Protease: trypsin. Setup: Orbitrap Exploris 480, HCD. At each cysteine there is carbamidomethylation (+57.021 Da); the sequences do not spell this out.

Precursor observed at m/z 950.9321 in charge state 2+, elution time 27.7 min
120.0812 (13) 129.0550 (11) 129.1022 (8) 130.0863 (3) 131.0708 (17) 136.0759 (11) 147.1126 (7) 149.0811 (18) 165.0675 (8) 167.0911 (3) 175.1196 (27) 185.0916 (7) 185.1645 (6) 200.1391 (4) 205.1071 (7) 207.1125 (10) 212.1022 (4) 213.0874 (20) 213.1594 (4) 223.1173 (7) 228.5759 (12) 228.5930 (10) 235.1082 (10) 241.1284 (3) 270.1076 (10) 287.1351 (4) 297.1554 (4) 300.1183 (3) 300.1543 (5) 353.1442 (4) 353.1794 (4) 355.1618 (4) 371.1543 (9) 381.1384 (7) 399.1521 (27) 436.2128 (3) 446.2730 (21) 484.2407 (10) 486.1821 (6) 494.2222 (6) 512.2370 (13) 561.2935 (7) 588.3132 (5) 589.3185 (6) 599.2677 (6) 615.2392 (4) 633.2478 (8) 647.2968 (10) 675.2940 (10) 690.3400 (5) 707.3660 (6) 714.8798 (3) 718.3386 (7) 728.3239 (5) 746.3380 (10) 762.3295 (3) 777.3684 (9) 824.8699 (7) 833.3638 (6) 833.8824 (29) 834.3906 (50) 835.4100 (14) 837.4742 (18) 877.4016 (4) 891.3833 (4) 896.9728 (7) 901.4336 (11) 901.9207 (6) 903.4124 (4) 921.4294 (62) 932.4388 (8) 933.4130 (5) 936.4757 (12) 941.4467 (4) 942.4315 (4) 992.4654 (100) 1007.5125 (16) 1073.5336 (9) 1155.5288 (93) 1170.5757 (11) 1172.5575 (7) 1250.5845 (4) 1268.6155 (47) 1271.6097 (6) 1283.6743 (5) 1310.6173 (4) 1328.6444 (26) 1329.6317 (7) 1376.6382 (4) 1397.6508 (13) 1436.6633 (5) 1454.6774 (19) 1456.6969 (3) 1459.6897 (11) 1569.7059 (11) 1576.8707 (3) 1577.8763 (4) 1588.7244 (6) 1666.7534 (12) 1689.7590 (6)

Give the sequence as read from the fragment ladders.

Precursor neutral mass is 1899.850 Da (m/z 950.9321, charge state 2+).

y ladder as read from the C-terminus, with water plus a proton (19.018) as the base:
y1 175.1196: +156.1018 = R
y 446.2730: +271.1534 = an unassigned stretch
y 561.2935: +115.0205 = D
y 690.3400: +129.0465 = E
y 777.3684: +87.0284 = S
y 834.3906: +57.0222 = G
y 921.4294: +87.0388 = S
y 992.4654: +71.0360 = A
y 1155.5288: +163.0634 = Y
y 1268.6155: +113.0867 = L/I
y 1397.6508: +129.0353 = E
y 1454.6774: +57.0266 = G
y 1569.7059: +115.0285 = D
y 1666.7534: +97.0475 = P
From the final y ion to the whole peptide (MH+): 234.10 = a gap, perhaps A + Y, or F + S, or H + P

The b-ion series, read from the N-terminus, with a start of 1.007 (one proton):
b2 235.1082: +234.1009 = a gap, perhaps A + Y, or F + S, or H + P
b 633.2478: +398.1396 = an unassigned stretch
b 746.3380: +113.0902 = L/I

Reading, N- to C-terminus: [gap 234.1009]PDGELYASGSED[gap 271.1534]R (unresolved stretches are given as masses). L is written for L/I.

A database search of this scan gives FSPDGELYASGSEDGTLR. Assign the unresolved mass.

FS weighs 234.100, for the gap of 234.1009.
GTL weighs 271.153, for the gap of 271.1534.
Total: 1899.849 Da calculated, 1899.850 Da from the precursor.

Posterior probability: 0.99
Fragment ions: 120.0812 is imm. F, 136.0759 is imm. Y, 175.1196 is y1, 185.0916 is internal-SP, 207.1125 is a2, 213.0874 is internal-PD, 235.1082 is b2, 270.1076 is internal-PDG, 300.1183 is internal-SPD, 300.1543 is internal-GEL, 399.1521 is internal-PDGE, 446.2730 is y4, 512.2370 is internal-PDGEL, 561.2935 is y5, 615.2392 is b6-H2O, 633.2478 is b6, 690.3400 is y6, 718.3386 is a7, 728.3239 is b7-H2O, 746.3380 is b7, 777.3684 is y7, 824.8699 is y16-H2O++, 833.8824 is y16++, 834.3906 is y8, 877.4016 is y17++, 891.3833 is b8-H2O, 903.4124 is y9-H2O, 921.4294 is y9, 942.4315 is p-NH3++, 992.4654 is y10, 1155.5288 is y11, 1268.6155 is y12, 1397.6508 is y13, 1436.6633 is y14-H2O, 1454.6774 is y14, 1569.7059 is y15, 1666.7534 is y16